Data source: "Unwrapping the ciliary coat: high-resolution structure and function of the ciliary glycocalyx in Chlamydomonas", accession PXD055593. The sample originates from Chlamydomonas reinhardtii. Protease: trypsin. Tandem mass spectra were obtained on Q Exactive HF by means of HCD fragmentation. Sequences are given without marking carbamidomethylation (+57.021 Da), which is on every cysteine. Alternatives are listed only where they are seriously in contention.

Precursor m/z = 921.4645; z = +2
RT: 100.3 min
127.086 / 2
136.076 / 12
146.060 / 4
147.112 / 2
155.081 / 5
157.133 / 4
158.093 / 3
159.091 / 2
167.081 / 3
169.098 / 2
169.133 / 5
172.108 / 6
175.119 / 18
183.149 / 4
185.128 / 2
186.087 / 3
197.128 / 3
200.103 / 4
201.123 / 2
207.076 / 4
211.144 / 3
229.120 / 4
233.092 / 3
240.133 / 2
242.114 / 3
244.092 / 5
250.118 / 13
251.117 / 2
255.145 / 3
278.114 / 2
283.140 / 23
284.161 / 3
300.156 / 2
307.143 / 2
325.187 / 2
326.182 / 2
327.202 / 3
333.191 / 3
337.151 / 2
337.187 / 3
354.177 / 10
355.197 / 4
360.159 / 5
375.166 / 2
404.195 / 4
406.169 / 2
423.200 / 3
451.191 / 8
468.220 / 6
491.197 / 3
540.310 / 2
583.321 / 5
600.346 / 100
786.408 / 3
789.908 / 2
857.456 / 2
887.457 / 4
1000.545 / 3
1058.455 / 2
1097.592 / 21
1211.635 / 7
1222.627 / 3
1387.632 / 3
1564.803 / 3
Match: NYPGQANPLTADPGSLAR (high, 99%)
Chemical formula: C79H124N24O27 | Theoretical neutral mass: 1840.9068 Da | Cleavages seen: 9 of 17 | Protein: EF-hand domain-containing protein (CHLRE_16g652400v5, A0A2K3CSY2) | Protein's organism: Chlamydomonas reinhardtii | Neutral mass: 1840.914 Da | Order not fixed by the main ion series: N1-Y2, G4-A6, A11-D12, P13-A17
Labelled peaks: {"int PG-CO": 127.086, "Y immonium": 136.076, "int PG": 155.081, "int LA-CO": 157.133, "y1-NH3": 158.093, "int QA-CO": 172.108, "y1": 175.119, "int PL-CO": 183.149, "int LA": 185.128, "int GQ": 186.087, "int QA": 200.103, "int SL": 201.123, "int PL": 211.144, "int PGS": 242.114, "a2": 250.118, "b2": 278.114, "int PGQ": 283.140, "int NPL": 325.187, "int PGQA": 354.177, "int PGSL": 355.197, "b3": 375.166, "int PGQAN": 468.220, "y6-NH3": 583.321, "y6": 600.346, "y8": 786.408, "y9": 887.457, "y10": 1000.545, "y11": 1097.592, "y12": 1211.635, "y16": 1564.803}